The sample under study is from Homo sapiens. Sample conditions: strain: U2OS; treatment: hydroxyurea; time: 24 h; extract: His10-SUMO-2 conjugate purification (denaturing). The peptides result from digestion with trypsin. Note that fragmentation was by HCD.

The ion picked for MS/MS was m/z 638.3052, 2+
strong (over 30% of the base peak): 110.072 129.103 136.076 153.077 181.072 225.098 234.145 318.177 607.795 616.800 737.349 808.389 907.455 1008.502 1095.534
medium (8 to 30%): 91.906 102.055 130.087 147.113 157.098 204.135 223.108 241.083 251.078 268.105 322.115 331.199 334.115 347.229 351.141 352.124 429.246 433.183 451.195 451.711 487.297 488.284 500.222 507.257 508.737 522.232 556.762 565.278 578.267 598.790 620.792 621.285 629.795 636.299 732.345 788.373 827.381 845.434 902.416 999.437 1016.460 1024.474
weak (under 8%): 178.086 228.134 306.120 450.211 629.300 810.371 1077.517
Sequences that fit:
- (+43.01)-HSTVATEC(+57.02)LSK, 99%
Modifications: carbamylation on the N-terminus and carbamidomethylation on C8
Chemical formula: C51H86N16O20S
Theoretical neutral mass: 1274.5925 Da
Mass error: +2.6 ppm
Ions assigned: 102.055 = E immonium | 110.072 = H immonium | 129.103 = y(1)-H2O | 130.087 = y(1)-NH3 | 147.113 = y(1) | 153.077 = a(1) | 181.072 = b(1) | 234.145 = y(2) | 268.105 = b(2) | 347.229 = y(3) | 351.141 = b(3)-H2O | 450.211 = b(4)-H2O | 507.257 = y(4) | 629.300 = precursor-H2O++ | 629.795 = precursor-NH3++ | 636.299 = y(5) | 737.349 = y(6) | 808.389 = y(7) | 907.455 = y(8) | 1008.502 = y(9) | 1077.517 = y(10)-H2O | 1095.534 = y(10)